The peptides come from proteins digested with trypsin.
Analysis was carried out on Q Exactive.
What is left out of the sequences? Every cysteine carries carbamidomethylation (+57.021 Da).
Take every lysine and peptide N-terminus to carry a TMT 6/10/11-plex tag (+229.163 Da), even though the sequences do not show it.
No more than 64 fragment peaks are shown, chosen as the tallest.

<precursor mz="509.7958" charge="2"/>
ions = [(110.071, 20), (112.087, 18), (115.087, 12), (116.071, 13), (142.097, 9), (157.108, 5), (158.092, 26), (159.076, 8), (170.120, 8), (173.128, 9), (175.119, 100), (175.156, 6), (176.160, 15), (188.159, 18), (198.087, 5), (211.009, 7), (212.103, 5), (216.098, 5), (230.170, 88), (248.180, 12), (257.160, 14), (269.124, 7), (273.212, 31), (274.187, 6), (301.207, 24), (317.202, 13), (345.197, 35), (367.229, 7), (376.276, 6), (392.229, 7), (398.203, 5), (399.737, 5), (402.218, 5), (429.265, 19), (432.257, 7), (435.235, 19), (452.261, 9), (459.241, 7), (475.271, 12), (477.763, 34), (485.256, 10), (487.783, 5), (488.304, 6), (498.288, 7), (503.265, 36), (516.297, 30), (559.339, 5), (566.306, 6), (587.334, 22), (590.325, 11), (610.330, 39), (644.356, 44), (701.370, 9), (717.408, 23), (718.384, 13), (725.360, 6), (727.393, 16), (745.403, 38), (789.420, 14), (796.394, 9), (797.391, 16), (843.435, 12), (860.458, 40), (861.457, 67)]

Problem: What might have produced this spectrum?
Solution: AQSAGTVR
Chance of being right: 0.99

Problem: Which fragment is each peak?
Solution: 112.087 Imm-R-17, 157.108 y1-18, 158.092 y1-17, 175.119 y1, 198.087 internal-SAG-18, 216.098 internal-SAG, 230.170 intact tag, 257.160 y2-17, 273.212 a1, 274.187 y2, 301.207 b1, 429.265 b2, 432.257 y4, 488.304 a3, 498.288 b3-18, 516.297 b3, 559.339 a4, 587.334 b4, 590.325 y6, 644.356 b5, 717.408 a6, 718.384 y7, 727.393 b6-18, 745.403 b6

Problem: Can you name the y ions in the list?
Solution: y1, y2, y4, y6 and y7.

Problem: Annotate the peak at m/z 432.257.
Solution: The peak at m/z 432.257 is the ion y4, which here means the last 4 residues (GTVR), charge 1+.

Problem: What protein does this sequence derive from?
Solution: Calpastatin (CAST, P20810), residues 262 to 269.